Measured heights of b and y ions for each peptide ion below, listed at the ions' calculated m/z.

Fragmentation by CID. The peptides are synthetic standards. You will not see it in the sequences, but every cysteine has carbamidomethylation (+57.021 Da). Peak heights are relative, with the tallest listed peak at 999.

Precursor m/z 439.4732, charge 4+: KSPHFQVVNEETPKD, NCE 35
(460.240,999) y4
(583.801,920) b10++
(466.222,827) y8++
(466.233,827) b12+++
(359.193,457) y3
(389.537,431) b10+++
(519.280,418) b9++
(412.724,324) b7++
(462.259,322) b8++
(648.323,314) b11++
(589.283,119) y5
(542.930,74) y14+++
(363.190,68) b6++
(308.508,66) b8+++
(450.246,63) b4
(299.161,63) b5++
(230.624,54) y4++
(416.688,52) y7++
(346.522,52) b9+++
(262.140,46) y2
(432.551,45) b11+++
(134.045,32) y1
(698.846,31) b12++
(216.134,29) b2
(295.145,20) y5++
(718.325,13) y6
(180.100,12) y3++
(597.314,12) b5
(225.627,10) b4++
(725.373,8) b6
(832.368,7) y7
(824.441,7) b7
(313.187,6) b3
(481.569,5) y12+++
(747.373,3) b13++
(275.485,3) b7+++
(923.510,3) b8
(653.320,2) y11++
(770.376,1) y13++
(811.420,1) b14++
(1037.553,1) b9
(157.097,1) b3++
(150.753,1) b4+++

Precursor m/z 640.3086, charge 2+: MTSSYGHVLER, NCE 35
(524.265,999) y9++
(710.394,914) y6
(574.788,433) y10++
(1047.522,429) y9
(873.458,385) y7
(516.314,282) y4
(417.246,263) y3
(653.373,262) y5
(960.490,248) y8
(863.372,180) b8
(480.749,174) y8++
(1105.498,140) b10
(764.303,127) b7
(976.456,85) b9
(1148.569,80) y10
(437.233,75) y7++
(233.095,70) b2
(304.162,67) y2
(570.223,46) b5
(327.190,24) y5++
(320.127,23) b3
(355.701,20) y6++
(627.244,19) b6
(407.159,15) b4
(553.253,14) b10++
(382.655,11) b7++
(488.731,8) b9++
(432.189,1) b8++

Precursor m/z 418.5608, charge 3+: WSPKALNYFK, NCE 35
(490.782,999) y8++
(534.298,359) y9++
(554.285,248) b9++
(571.287,154) y4
(274.119,131) b2
(457.245,74) y3
(229.126,50) y3++
(755.409,35) y6
(286.147,28) y4++
(294.181,27) y2
(342.689,26) y5++
(378.208,24) y6++
(442.255,21) y7++
(684.372,19) y5
(399.219,14) b7++
(147.113,10) y1
(570.303,9) b5
(480.751,9) b8++
(499.266,4) b4
(883.504,3) y7
(250.137,3) b4++
(683.388,3) b6
(285.655,2) b5++
(371.171,2) b3
(960.494,2) b8
(797.430,1) b7
(980.556,1) y8

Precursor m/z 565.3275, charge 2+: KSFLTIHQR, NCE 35
(501.280,999) y8++
(654.368,820) y5
(1001.553,746) y8
(440.236,559) y3
(914.521,498) y7
(767.452,443) y6
(553.320,437) y4
(457.764,319) y7++
(303.178,205) y2
(690.419,182) b6
(827.477,162) b7
(476.287,157) b4
(384.230,153) y6++
(955.536,135) b8
(478.272,117) b8++
(327.688,74) y5++
(175.119,59) y1
(216.134,56) b2
(577.334,52) b5
(363.203,41) b3
(414.242,20) b7++
(289.171,12) b5++
(277.164,11) y4++

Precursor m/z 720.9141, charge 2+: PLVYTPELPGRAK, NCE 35
(867.505,999) y8
(528.325,300) y5
(968.552,298) y9
(1131.616,277) y10
(615.846,221) y11++
(574.324,178) b5
(310.213,141) b3
(641.409,107) y6
(473.276,84) b4
(913.503,80) b8
(1230.684,70) y11
(211.144,53) b2
(800.419,37) b7
(566.311,34) y10++
(672.388,31) y12++
(770.452,29) y7
(434.256,28) y8++
(484.780,24) y9++
(647.861,24) b12++
(374.251,19) y3
(431.272,16) y4
(671.376,14) b6
(1223.678,9) b11
(612.343,9) b11++
(1294.715,7) b12
(1010.556,4) b9
(1343.768,3) y12
(218.150,3) y2
(1067.577,2) b10
(385.730,1) y7++

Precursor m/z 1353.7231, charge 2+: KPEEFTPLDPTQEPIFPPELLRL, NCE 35
(1649.926,999) y14
(1057.520,731) b9
(837.519,359) y7
(1194.724,229) y10
(1975.090,144) y17
(1869.927,123) b16
(732.356,109) b6
(984.588,84) y8
(1512.722,72) b13
(1764.953,47) y15
(1323.767,45) y11
(1288.176,38) b22++
(942.493,33) b8
(1722.859,31) b15
(988.049,26) y17++
(631.309,26) b5
(514.371,19) y4
(1176.628,17) y20++
(1451.826,17) y12
(740.466,16) y6
(1289.676,15) y22++
(1383.679,15) b12
(662.387,9) y11++
(1255.620,8) b11
(1241.149,7) y21++
(1552.873,7) y13
(1038.572,7) y18++
(829.409,7) b7
(484.240,6) b4
(1878.037,5) y16
(1097.672,5) y9
(643.414,4) y5
(825.467,4) y14++
(401.287,3) y3
(1154.573,3) b10
(1966.980,3) b17
(882.980,2) y15++
(1153.583,2) b20++
(939.522,2) y16++
(628.314,2) b11++
(1609.774,1) b14
(726.417,1) y12++
(1210.125,1) b21++
(1032.520,1) b18++
(1112.107,1) y19++
(805.391,1) b14++
(983.993,1) b17++
(935.467,1) b16++
(692.343,1) b12++

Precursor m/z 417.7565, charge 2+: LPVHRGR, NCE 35
(361.214,999) y6++
(175.119,377) y1
(525.300,235) y4
(263.154,227) y4++
(312.688,207) y5++
(388.242,182) y3
(660.394,146) b6
(624.369,104) y5
(232.140,101) y2
(211.144,88) b2
(603.373,71) b5
(447.271,55) b4
(302.190,52) b5++
(721.422,39) y6
(224.139,34) b4++
(310.213,33) b3

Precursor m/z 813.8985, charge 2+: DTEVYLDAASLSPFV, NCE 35
(1178.558,999) b11
(449.239,798) y4
(978.441,364) b9
(649.356,266) y6
(907.404,190) b8
(362.207,160) y3
(721.340,155) b6
(1265.590,137) b12
(791.430,127) y8
(720.393,126) y7
(906.457,115) y9
(1182.604,110) y11
(1019.541,96) y10
(836.367,62) b7
(445.193,61) b4
(265.155,60) y2
(1065.474,56) b10
(608.256,55) b5
(562.324,32) y5
(346.124,15) b3
(1281.672,9) y12
(1410.715,2) y13
(1511.763,1) y14

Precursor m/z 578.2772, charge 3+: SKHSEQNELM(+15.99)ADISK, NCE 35
(680.328,999) y6
(759.349,914) y13++
(793.412,736) y7
(569.268,619) b5
(693.801,604) b12++
(527.252,486) b9++
(533.293,483) y5
(462.256,480) y4
(518.753,416) y9++
(470.710,394) b8++
(750.343,280) b13++
(397.210,278) y7++
(347.229,241) y3
(600.769,217) b10++
(922.455,134) y8
(234.145,133) y2
(406.188,133) b7++
(216.134,127) b2
(940.412,115) b8
(697.326,112) b6
(440.225,109) b4
(636.288,98) b11++
(340.668,82) y6++
(1036.498,80) y9
(811.369,78) b7
(690.819,55) y12++
(353.193,46) b3
(349.167,44) b6++
(647.303,37) y11++
(1053.496,31) b9
(285.138,17) b5++
(267.150,15) y5++
(823.396,7) y14++
(1293.599,6) y11
(1164.557,4) y10
(220.616,2) b4++
(174.118,2) y3++
(177.100,2) b3++
(1380.631,1) y12

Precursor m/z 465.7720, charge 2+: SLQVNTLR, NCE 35
(365.714,999) y6++
(730.421,774) y6
(602.362,536) y5
(503.294,342) y4
(201.123,221) b2
(329.182,200) b3
(428.250,189) b4
(389.251,83) y3
(288.203,73) y2
(175.119,60) y1
(756.425,42) b7
(542.293,41) b5
(422.256,32) y7++
(643.341,31) b6
(252.150,4) y4++